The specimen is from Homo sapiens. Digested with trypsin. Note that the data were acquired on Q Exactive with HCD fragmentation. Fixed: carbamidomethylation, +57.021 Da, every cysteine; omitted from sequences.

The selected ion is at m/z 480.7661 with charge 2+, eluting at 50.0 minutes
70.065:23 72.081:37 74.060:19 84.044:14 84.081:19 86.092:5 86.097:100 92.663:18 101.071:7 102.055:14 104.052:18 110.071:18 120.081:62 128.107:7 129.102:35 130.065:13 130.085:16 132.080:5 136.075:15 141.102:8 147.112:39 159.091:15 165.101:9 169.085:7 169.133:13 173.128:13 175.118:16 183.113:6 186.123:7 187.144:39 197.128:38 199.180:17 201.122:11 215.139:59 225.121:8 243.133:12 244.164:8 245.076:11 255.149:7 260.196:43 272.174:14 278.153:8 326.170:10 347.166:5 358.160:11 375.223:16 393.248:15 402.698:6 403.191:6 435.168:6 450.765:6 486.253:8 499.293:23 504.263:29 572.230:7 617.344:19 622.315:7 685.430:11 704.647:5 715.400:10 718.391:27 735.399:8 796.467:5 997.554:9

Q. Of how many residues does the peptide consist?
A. A total of 8 residues.

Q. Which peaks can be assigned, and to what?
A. 147.112 y1 +K, 260.196 y2 +L, 375.223 y3 +D, 504.263 y4 +E, 617.344 y5 +L, 718.391 y6 +T, 243.133 b2 +EL, 129.102 y1-H2O, 130.085 y1-NH3, 486.253 y4-H2O, 225.121 b2-H2O, 326.170 b3-H2O, 102.055 a1, 215.139 a2, 358.160 internal LED, 74.060 Imm-T, 84.044 Imm-E-H2O, 84.081 Imm-K-NH3, 86.097 Imm-L/I

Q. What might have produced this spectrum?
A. {"ELTLEDLK": "99%"}

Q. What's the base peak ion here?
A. Identity of m/z 86.097: Imm-L/I - the immonium ion of leucine or isoleucine.

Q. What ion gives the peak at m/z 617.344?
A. Peak at m/z 617.344, assigned y5: the last 5 residues (LEDLK), charge 1+.

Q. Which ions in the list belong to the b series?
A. b2.